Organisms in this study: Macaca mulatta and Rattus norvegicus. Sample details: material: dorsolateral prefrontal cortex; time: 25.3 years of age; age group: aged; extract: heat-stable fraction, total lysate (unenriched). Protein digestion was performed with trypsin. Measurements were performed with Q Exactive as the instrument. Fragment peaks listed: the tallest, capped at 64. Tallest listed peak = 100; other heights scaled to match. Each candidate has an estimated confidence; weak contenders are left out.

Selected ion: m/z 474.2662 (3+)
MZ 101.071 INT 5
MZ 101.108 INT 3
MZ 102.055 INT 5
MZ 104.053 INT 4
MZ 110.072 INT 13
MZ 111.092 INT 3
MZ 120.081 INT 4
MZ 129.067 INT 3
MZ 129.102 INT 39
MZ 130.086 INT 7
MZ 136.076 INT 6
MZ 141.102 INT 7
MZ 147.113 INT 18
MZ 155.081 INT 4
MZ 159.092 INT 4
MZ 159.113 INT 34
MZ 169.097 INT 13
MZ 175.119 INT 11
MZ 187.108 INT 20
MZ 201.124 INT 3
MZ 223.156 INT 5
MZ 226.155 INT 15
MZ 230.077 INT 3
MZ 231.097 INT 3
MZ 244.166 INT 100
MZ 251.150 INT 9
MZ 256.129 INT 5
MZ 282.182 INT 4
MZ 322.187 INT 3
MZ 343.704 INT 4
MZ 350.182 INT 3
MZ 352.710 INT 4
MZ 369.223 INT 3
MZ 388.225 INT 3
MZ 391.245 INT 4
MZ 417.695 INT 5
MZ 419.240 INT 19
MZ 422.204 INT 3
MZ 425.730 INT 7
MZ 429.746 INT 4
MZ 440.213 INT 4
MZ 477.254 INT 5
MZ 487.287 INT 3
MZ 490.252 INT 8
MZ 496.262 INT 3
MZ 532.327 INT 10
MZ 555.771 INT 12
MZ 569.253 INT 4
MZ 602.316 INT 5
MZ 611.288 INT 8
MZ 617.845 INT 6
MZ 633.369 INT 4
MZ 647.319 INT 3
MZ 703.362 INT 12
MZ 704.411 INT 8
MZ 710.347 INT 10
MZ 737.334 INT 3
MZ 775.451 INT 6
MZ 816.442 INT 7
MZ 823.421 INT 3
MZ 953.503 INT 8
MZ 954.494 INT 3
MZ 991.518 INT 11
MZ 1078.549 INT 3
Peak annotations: 147.113 -> y1 | 244.166 -> y2 | 602.316 -> y6 | 703.362 -> y7 | 816.442 -> y8 | 953.503 -> y9 | 477.254 -> y9++ | 617.845 -> y12++ | 187.108 -> b2 | 129.102 -> y1-H2O | 130.086 -> y1-NH3 | 226.155 -> y2-H2O | 169.097 -> b2-H2O | 159.113 -> a2 | 223.156 -> int. IH-CO | 251.150 -> int. IH | 256.129 -> int. SPA | 282.182 -> int. PAI | 322.187 -> int. AIH | 419.240 -> int. PAIH | 532.327 -> int. PAIHI | 633.369 -> int. PAIHIT | 101.108 -> immonium K | 110.072 -> immonium H
Ranked matches: {"VSPAIHITAATDPK": "99%"}
Formula: C63H105N17O20
Backbone bonds with an ion: 7 of 13
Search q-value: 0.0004